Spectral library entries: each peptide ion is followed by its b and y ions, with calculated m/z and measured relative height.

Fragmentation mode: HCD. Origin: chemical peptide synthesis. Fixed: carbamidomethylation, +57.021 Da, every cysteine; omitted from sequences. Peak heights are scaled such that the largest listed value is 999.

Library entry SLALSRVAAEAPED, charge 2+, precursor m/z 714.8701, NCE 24
(134.04;55) <y1>
(201.12;58) <b2>
(263.09;27) <y2>
(360.14;999) <y3>
(431.18;234) <y4>
(499.79;62) <b10(2+)>
(535.30;44) <b11(2+)>
(583.83;39) <b12(2+)>
(614.81;35) <y12(2+)>
(631.26;60) <y6>
(648.35;33) <b13(2+)>
(727.45;34) <b7>
(798.48;128) <b8>
(869.52;104) <b9>
(998.56;271) <b10>
(1044.50;42) <y10>
(1069.60;775) <b11>
(1228.62;35) <y12>

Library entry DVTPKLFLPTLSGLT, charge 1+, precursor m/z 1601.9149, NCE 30
(215.10;142) <b2>
(316.15;195) <b3>
(654.38;884) <b6>
(688.39;739) <y7>
(801.45;999) <b7>
(914.53;704) <b8>
(1286.77;174) <y12>

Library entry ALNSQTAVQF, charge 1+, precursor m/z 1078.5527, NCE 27
(185.13;115) <b2>
(294.14;360) <y2>
(299.17;340) <b3>
(386.20;276) <b4>
(393.21;123) <y3>
(514.26;430) <b5>
(565.30;141) <y5>
(615.31;687) <b6>
(686.35;999) <b7>
(693.36;65) <y6>
(785.42;869) <b8>
(913.47;292) <b9>

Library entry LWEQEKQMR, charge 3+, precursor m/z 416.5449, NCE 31
(175.12;597) <y1>
(300.17;90) <b2>
(306.16;189) <y2>
(346.18;999) <y5(2+)>
(410.21;37) <y6(2+)>
(434.22;306) <y3>
(474.73;207) <y7(2+)>
(562.31;276) <y4>
(567.77;373) <y8(2+)>
(691.36;385) <y5>
(819.41;412) <y6>
(948.46;224) <y7>